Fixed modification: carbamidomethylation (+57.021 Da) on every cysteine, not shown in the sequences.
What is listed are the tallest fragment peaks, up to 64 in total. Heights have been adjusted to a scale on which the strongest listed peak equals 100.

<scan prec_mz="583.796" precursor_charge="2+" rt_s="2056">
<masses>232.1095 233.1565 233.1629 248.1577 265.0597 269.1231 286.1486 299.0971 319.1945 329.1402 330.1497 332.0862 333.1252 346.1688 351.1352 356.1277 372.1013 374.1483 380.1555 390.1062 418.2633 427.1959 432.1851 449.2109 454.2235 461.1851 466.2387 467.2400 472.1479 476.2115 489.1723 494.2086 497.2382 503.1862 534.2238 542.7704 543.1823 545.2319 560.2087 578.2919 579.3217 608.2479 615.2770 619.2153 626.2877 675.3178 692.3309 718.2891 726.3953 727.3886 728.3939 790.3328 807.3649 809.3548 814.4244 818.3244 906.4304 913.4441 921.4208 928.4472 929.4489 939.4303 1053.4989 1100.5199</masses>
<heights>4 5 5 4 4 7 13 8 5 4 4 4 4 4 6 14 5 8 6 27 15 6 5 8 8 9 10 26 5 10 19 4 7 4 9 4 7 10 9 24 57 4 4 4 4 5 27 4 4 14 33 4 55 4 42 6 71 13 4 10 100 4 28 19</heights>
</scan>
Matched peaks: 248.1577 y2 +TK, 319.1945 y3 +A, 418.2633 y4 +V, 578.2919 y5 +C, 692.3309 y6 +N, 807.3649 y7 +D, 906.4304 y8 +V, 1053.4989 y9 +F, 675.3178 y6-NH3, 790.3328 y7-NH3, 233.1629 a2, 329.1402 int. VDN, 374.1483 int. NCV, 390.1062 int. DNC, 432.1851 int. CVAT, 476.2115 int. FVDN, 489.1723 int. VDNC
Likeliest peptide: IFVDNCVATK (0.99)
PTMs: only the fixed ones; Elemental formula: C51H83N13O16S; Calculated mass: 1165.5801 Da; Share of listed intensity explained: 37%; Cleavages seen: 8 of 9; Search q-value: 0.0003; Neutral mass: 1165.577 Da; Order not shown by the fragments: T9-K10

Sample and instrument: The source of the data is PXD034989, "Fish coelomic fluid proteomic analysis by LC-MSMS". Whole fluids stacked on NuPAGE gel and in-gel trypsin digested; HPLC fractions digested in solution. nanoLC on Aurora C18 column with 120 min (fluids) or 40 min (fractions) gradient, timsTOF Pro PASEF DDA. Peptides were produced with trypsin as the protease. Instrument = timsTOF Pro.